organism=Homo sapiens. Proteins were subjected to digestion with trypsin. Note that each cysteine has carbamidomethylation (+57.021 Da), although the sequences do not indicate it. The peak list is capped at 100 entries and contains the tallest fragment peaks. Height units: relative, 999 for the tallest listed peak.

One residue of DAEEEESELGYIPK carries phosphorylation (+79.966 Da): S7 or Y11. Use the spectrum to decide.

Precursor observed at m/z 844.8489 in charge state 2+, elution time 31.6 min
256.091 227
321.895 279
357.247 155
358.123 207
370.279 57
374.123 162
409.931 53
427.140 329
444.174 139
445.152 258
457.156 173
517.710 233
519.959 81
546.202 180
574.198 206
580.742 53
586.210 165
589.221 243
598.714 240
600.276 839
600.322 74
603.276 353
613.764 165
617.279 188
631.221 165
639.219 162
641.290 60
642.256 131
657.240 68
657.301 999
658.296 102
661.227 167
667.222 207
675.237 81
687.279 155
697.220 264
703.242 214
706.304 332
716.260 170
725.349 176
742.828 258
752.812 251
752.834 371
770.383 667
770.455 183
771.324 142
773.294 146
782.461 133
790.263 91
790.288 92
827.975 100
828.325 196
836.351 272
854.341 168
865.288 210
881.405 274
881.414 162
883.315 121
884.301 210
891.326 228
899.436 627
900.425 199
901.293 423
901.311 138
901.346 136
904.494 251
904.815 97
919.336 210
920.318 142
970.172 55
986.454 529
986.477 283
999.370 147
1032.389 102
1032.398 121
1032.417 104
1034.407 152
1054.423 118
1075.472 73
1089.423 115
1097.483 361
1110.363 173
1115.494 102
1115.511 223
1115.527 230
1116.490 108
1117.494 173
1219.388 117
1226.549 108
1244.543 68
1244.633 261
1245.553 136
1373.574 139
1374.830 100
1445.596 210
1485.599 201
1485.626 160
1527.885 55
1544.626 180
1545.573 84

Answer: Y11 (DAEEEESELGY(+79.97)IPK). The evidence from y4 at 600.276, y5 at 657.301 and y6 at 770.383 fits Y11 and not S7.

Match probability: 99%
Explained peaks: y3 357.247, b4-H2O 427.140, b4 445.152, a5 546.202, b5 574.198, y4 600.276, y10-H2O++ 613.764, y5 657.301, b6 703.242, y6 770.383, b7 790.263, prec-NH3++ 836.351, y7-H2O 881.414, y7 899.436, b8-H2O 901.311, y8 986.454, b9 1032.398, b10 1089.423, y9-H2O 1097.483, y9 1115.494, y9 M+1 1116.490, y10-H2O 1226.549, y10 1244.543, y11 1373.574, y12-NH3 1485.599